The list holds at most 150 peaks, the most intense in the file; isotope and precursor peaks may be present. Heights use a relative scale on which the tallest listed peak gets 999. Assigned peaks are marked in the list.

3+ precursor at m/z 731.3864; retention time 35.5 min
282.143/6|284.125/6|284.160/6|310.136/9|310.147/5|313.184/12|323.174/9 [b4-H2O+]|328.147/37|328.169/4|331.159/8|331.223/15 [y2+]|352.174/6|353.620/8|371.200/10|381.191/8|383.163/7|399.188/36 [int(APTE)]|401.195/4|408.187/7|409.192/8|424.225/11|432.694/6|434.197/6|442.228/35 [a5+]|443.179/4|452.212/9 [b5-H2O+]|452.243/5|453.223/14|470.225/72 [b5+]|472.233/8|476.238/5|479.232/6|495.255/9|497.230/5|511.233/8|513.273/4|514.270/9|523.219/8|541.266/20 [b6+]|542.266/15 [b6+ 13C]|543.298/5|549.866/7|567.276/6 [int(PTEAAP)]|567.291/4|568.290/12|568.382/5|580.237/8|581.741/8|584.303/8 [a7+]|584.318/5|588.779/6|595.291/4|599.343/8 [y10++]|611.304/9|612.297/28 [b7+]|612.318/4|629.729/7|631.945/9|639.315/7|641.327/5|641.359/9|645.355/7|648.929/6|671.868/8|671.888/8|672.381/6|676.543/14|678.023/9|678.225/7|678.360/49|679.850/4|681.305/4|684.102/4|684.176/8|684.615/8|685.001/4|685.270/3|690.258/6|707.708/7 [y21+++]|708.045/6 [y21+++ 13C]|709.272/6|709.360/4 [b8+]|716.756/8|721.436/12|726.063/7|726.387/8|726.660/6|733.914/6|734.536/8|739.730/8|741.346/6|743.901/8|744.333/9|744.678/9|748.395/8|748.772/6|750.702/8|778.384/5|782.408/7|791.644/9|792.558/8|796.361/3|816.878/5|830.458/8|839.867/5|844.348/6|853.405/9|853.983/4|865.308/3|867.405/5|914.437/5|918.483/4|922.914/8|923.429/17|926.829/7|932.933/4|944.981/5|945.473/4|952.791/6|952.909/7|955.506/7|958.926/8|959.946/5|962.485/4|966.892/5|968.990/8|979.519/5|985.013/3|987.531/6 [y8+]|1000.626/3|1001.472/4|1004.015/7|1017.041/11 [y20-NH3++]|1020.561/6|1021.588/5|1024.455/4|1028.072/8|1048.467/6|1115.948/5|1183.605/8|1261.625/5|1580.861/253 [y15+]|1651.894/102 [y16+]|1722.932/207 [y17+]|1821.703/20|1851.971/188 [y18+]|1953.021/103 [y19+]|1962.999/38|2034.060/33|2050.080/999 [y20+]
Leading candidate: AAPTEAAPAASGPLPTPVFDRR 90%
Modifications: none
Formula: C97H154N28O30
Theoretical neutral mass: 2191.1386 Da
Intensity explained: 68%
Cleavages seen: 11 of 21
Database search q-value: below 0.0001
Protein match: Aminopeptidase N (CCNA_03680, A0A0H3CCT8)
Species: Caulobacter vibrioides
Precursor neutral mass: 2191.137 Da
Residues the ladder does not order: A9-G12, P13-L14, P15-D20

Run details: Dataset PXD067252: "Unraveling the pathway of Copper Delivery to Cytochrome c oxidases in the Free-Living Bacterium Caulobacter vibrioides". The material is from Caulobacter vibrioides NA1000. Recorded for this sample: strain: NA1000; material: whole cells. The protease used was trypsin. Mass spectrometer used: timsTOF Pro.